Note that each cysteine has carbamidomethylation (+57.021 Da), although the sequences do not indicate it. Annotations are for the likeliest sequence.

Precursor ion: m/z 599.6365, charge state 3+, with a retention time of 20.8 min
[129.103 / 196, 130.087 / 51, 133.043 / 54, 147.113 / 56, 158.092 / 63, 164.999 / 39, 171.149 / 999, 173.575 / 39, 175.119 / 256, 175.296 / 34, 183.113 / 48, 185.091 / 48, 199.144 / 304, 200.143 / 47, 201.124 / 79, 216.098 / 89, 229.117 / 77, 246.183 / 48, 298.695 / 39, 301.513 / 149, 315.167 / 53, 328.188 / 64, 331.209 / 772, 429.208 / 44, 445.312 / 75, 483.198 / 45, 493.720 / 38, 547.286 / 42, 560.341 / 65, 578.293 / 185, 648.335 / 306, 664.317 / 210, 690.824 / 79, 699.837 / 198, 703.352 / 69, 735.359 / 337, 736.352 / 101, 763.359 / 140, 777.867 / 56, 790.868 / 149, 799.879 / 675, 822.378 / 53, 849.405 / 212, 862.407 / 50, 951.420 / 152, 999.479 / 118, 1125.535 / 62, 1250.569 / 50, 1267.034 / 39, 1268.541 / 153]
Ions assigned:
y_1	175.119
y_3	331.209
y_5	547.286
y_6	648.335
y_7	763.359
y_9	999.479
y_10(2+)	578.293
y_12(2+)	664.317
y_13(2+)	699.837
y_14(2+)	735.359
y_15(2+)	799.879
y_16(2+)	849.405
b_2	199.144
b_3	328.188
y_1-17	158.092
y_4-17	429.208
y_13-18(2+)	690.824
y_15-18(2+)	790.868
a_2	171.149
int. VE-28	201.124
int. VE	229.117
Match: VVEAAGDRHVDTTDGVR (prob. 99%)
PTMs: none | Molecular formula: C73H121N25O28 | Calculated mass: 1795.8813 Da | Matched intensity: 73% | Bonds covered: 12 of 16 | Source protein: Mannose-1-phosphate guanyltransferase (OGH68_05600, A0ABY6IHB4) | Taxon: Streptomyces peucetius | Stretches of unproven order: G6-D7, H9-V10, T13-D14, G15-V16

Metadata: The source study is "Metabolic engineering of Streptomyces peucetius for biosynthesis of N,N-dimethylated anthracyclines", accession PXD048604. Organism(s): Streptomyces peucetius subsp. caesius. Proteins were proteolysed with trypsin. Setup: Q Exactive HF, HCD.